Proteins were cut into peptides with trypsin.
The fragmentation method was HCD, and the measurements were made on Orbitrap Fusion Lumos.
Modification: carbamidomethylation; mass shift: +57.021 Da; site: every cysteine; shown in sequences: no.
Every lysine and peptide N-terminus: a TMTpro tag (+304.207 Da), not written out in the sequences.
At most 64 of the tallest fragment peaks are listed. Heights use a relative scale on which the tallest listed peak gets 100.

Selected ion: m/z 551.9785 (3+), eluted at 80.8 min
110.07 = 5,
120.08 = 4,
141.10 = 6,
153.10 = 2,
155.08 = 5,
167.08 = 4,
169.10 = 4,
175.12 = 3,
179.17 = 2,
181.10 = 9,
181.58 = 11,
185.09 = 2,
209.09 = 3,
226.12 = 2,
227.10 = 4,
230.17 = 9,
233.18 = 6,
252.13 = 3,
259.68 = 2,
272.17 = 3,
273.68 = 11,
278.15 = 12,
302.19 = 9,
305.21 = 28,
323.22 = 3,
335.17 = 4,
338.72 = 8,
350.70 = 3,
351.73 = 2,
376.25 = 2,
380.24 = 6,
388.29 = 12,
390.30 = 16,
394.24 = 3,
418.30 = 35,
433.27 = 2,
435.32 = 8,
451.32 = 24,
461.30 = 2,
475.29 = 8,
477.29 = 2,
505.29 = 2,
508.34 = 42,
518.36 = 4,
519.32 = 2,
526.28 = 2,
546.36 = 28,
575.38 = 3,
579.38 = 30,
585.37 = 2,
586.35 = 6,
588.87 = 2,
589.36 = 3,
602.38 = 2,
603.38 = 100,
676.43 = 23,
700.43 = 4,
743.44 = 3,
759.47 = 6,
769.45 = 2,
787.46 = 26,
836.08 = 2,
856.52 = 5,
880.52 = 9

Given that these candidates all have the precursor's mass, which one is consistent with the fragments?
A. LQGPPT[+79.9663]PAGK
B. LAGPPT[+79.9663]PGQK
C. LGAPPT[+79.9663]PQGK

LQGPPT[+79.9663]PAGK, candidate A.

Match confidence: very high
Peak assignments: 451.32 (y(1)); 508.34 (y(2)); 579.38 (y(3)); 676.43 (y(4)); 338.72 (y(4)++); 526.28 (y(7)++); 418.30 (b(1)); 546.36 (b(2)); 603.38 (b(3)); 700.43 (b(4)); 759.47 (y(5)-H3PO4); 380.24 (y(5)-H3PO4++); 856.52 (y(6)-H3PO4); 477.29 (y(7)-H3PO4++); 585.37 (b(3)-H2O); 586.35 (b(3)-NH3); 880.52 (b(6)-H3PO4); 390.30 (a(1)); 518.36 (a(2)); 575.38 (a(3)); 519.32 (parent-H3PO4+++); 141.10 (int PA-CO); 155.08 (int GP); 169.10 (int PA); 226.12 (int PAG); 252.13 (int GPP); 305.21 (tag ion)